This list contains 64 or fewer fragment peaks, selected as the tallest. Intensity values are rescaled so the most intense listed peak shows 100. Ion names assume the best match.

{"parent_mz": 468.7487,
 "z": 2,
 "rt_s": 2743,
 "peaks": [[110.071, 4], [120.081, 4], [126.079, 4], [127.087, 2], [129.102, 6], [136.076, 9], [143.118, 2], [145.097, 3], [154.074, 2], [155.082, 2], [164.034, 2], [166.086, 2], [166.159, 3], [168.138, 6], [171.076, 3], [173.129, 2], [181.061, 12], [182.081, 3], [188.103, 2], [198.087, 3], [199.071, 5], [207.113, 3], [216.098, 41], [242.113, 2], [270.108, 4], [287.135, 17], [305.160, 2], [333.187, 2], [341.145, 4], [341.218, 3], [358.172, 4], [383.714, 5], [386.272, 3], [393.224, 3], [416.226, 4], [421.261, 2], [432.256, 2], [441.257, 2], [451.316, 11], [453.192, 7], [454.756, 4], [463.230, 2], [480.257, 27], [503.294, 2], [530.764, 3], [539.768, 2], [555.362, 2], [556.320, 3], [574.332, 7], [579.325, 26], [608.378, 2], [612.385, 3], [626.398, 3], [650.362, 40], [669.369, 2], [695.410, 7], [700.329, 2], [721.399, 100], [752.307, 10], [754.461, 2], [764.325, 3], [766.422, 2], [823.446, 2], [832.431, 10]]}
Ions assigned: 166.086 y1; 393.224 y3; 480.257 y4; 579.325 y5; 650.362 y6; 721.399 y7; 216.098 b2; 287.135 b3; 358.172 b4; 305.160 y2-NH3; 463.230 y4-NH3; 832.431 y8-NH3; 416.226 y8-H2O^2; 198.087 b2-H2O; 199.071 b2-NH3; 270.108 b3-NH3; 341.145 b4-NH3; 188.103 a2; 120.081 imm. F
Likeliest peptide: SQAAVSARF
How sure: high
Bond coverage: 6 of 8
Source protein: Syntaxin-binding protein 2 (STXBP2, Q15833)
Location: 508-516
Residues the ladder does not order: S1-Q2, A7-R8

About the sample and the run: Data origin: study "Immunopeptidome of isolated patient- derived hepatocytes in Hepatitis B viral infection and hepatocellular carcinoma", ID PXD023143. Material from Homo sapiens was analysed. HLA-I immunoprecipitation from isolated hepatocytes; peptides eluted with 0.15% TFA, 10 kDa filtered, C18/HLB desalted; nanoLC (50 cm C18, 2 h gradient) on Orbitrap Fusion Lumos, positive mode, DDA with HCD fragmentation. Sample details: extract: HLA-I bound peptides (immunoprecipitation). The peptides were not produced by a protease digestion step. Data were collected with HCD fragmentation on Orbitrap Fusion Lumos.